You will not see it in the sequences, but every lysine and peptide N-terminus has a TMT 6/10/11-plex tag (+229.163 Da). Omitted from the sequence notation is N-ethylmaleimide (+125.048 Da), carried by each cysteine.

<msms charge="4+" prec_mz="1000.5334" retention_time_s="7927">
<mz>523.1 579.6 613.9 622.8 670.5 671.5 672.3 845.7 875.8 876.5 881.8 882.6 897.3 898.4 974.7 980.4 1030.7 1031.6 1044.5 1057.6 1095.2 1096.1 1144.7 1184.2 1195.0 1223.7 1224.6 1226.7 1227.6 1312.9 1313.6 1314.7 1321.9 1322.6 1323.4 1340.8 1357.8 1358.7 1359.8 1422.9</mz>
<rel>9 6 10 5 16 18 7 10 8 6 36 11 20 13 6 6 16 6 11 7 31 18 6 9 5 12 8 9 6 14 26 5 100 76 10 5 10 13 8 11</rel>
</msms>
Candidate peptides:
* QLSLPEFISLPVGTVENQQGQDIDDNWVKDR (fairly confident)
Mods: only the fixed ones
Formula: C171[13C]8H282N44[15N]2O57
Theoretical neutral mass: 3998.0791 Da
Intensity explained: 52%
Bond coverage: 10 of 30
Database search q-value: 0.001
Protein: 45 kDa calcium-binding protein (Sdf4, Q61112)
Neutral mass: 3998.104 Da
Annotation:
622.8 b9++
671.5 b4+
672.3 b4+ M+1
845.7 y12++
881.8 y21+++
897.3 b6+ or b15-H2O++
1030.7 y15++
1044.5 b7+
1095.2 y16++
1184.2 b20++
1195.0 y18++
1223.7 y19++
1226.7 b9-H2O+
1312.9 y21-H2O++
1321.9 y21++
1340.8 b10-NH3+
1357.8 b10+

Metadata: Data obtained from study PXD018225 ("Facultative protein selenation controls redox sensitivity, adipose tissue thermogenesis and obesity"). The sample is from Mus musculus. The digesting enzyme was trypsin. Acquisition: CID on LTQ Orbitrap Velos. Expect fragment mass errors of up to 0.5 m/z.